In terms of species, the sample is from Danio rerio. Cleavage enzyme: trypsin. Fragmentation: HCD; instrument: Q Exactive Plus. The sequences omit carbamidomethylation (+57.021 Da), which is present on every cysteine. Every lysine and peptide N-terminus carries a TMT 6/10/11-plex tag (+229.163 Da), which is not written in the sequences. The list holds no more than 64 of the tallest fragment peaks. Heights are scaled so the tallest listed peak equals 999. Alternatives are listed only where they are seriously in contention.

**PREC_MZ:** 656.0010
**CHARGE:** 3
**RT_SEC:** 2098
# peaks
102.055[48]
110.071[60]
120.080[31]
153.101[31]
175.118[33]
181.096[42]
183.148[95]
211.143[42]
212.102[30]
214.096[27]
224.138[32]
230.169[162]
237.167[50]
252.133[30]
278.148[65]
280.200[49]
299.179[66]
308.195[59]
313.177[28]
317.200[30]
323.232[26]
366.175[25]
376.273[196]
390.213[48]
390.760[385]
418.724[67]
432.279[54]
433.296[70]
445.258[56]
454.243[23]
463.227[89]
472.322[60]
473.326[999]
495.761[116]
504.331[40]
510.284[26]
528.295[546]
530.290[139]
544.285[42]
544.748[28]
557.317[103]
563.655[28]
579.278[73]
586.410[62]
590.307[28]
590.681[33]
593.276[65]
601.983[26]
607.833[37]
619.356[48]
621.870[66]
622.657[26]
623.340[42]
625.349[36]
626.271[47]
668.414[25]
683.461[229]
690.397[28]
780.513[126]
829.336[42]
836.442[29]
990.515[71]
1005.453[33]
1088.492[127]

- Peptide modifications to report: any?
  Yes, report phosphorylation on T3 and phosphorylation on T9.

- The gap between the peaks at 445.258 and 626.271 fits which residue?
  The gap equals 181.013 and corresponds to threonine (T) with phosphorylation, which has a residue mass of 181.014.

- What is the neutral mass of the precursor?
  Result 1964.981 Da; calc: (m/z − 1.00728) × 3.

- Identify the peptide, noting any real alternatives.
  SQT(ph)PPGGAT(ph)PPIPK [firm]

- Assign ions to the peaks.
  183.148 int(PI-CO) | 211.143 int(PI) | 212.102 int(PGG) | 230.169 tag ion | 237.167 y2^2 | 252.133 int(PPG) | 308.195 int(PPI) | 317.200 b1 | 376.273 y1 | 390.760 y5^2 | 432.279 y6-H3PO4^2 | 445.258 b2 | 473.326 y2 | 528.295 b3-H3PO4 | 586.410 y3 | 621.870 y11-H3PO4^2 | 623.340 parent-H3PO4^3 | 625.349 b4-H3PO4 | 626.271 b3 | 683.461 y4 | 780.513 y5 | 836.442 b7-H3PO4 | 1005.453 b8 | 1088.492 b9-H3PO4

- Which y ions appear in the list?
  y1, y2, y3, y4 and y5.

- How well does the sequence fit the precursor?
  m/z (calc) = 655.9999; error = +1.6 ppm.

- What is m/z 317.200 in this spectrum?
  That's b1 at m/z 317.200, in other words the first residue (S), charge 1+.